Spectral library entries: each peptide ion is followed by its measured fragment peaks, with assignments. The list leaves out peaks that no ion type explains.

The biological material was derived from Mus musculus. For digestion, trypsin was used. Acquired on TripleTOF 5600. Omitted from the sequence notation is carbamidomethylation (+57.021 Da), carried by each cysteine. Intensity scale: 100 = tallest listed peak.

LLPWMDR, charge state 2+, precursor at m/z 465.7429
175.121 17 y1
199.181 26 a2
256.148 20 int PW-CO
284.140 12 int PW
290.147 10 y2
421.193 29 y3
607.266 70 y4
687.298 13 y5-NH3
704.321 100 y5
Match confidence: very high, 99%

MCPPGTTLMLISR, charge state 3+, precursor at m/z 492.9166
104.053 20 immonium M
175.121 17 y1
245.129 47 y2-NH3
262.153 19 y2
292.081 18 b2
355.142 14 int CPP
357.225 10 y3-H2O
375.235 54 y3
488.317 100 y4
619.371 46 y5
644.248 9 b6
727.282 33 b7-H2O
732.438 28 y6
745.304 42 b7
840.372 13 b8-H2O
858.374 34 b8
989.430 11 b9
1185.670 21 y11
Match confidence: very high, 99%

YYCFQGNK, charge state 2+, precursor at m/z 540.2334
120.080 3 immonium F
129.102 10 y1-H2O
136.075 69 immonium Y
147.112 3 y1
244.129 2 y2-NH3
261.151 2 y2
276.133 3 int FQ
299.137 57 a2
301.153 2 y3-NH3
318.175 12 y3
324.097 4 int YC
327.132 15 b2
428.221 3 y4-H2O
429.213 10 y4-NH3
446.234 8 y4
471.170 2 int YCF
487.162 7 b3
493.182 2 int CFQG
576.284 2 y5-NH3
593.305 21 y5
634.232 2 b4
736.317 9 y6-NH3
753.337 100 y6
899.383 2 y7-NH3
916.330 2 b7-NH3
916.400 24 y7
1079.463 80 prec
Match confidence: very high, 99%